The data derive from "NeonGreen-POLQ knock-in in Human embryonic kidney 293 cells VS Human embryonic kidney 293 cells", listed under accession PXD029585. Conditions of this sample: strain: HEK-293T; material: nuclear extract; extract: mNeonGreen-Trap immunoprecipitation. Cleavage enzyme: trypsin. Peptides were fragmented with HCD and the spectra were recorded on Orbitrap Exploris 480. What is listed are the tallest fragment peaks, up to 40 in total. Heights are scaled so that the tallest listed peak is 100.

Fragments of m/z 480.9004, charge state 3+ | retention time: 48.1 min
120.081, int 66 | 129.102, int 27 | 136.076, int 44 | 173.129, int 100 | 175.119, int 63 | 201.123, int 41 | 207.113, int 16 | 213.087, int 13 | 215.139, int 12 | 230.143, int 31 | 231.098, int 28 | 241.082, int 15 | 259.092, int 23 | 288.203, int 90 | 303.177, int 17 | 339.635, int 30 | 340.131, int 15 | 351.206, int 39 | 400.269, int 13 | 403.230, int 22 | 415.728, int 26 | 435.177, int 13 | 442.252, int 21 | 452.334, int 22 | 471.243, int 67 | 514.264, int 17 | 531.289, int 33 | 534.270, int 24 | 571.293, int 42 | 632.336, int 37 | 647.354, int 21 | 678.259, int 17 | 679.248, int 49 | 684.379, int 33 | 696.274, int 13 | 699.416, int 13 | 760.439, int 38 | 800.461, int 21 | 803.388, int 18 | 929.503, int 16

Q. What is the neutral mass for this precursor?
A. With 1.00728 as the proton mass, (m/z − 1.00728) × 3 = 1439.679 Da.

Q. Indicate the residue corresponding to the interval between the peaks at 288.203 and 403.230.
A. Observed 115.027, residue mass 115.027, matched to aspartate (D).

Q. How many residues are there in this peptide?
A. It contains 11 residues.

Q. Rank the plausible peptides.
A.
* QWHEDITQDLR - secure, 99%

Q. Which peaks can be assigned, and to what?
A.
m/z 175.119: y1
m/z 288.203: y2
m/z 403.230: y3
m/z 531.289: y4
m/z 632.336: y5
m/z 696.274: b5
m/z 514.264: y4-NH3
m/z 435.177: b3-NH3
m/z 678.259: b5-H2O
m/z 679.248: b5-NH3
m/z 339.635: b5-H2O++
m/z 340.131: b5-NH3++
Another precursor seems to contribute: LSFYETGEIPRK, charge 3, m/z 480.59; its peaks: b2 201.123, y3 400.269, y6 699.416, y7 800.461, y8 929.503